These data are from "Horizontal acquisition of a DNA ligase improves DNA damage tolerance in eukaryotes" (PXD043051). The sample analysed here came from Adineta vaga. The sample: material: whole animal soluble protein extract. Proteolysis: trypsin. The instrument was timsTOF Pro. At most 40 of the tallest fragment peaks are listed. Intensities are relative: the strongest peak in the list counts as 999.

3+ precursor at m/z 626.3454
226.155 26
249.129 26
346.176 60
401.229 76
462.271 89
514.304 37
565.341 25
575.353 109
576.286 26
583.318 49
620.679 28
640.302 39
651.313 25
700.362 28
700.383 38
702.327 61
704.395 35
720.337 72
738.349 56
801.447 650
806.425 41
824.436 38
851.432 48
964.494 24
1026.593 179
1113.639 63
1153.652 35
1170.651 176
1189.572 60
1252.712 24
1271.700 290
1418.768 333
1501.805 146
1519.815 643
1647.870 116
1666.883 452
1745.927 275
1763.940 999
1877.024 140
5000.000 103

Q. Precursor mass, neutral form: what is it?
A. It is 1876.014 Da, since (m/z − 1.00728) × 3 gives that value.

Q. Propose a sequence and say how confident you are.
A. {"IPFTFTGSPKPELSISR": "99%"}

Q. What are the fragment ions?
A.
m/z 1763.940: y(16)
m/z 801.447: y(7)
m/z 1519.815: y(14)
m/z 1666.883: y(15)
m/z 1418.768: y(13)
m/z 1271.700: y(12)
m/z 1745.927: y(16)-H2O
m/z 1026.593: y(9)
m/z 1170.651: y(11)
m/z 1501.805: y(14)-H2O
m/z 1877.024: precursor
m/z 575.353: y(5)
m/z 462.271: y(4)
m/z 401.229: y(7)++
m/z 1113.639: y(10)
m/z 346.176: PFT internal
m/z 851.432: b(8)
m/z 704.395: y(6)
m/z 226.155: PK internal
m/z 651.313: PFTFTG internal

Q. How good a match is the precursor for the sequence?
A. Computed m/z 626.3438, giving +2.6 ppm error.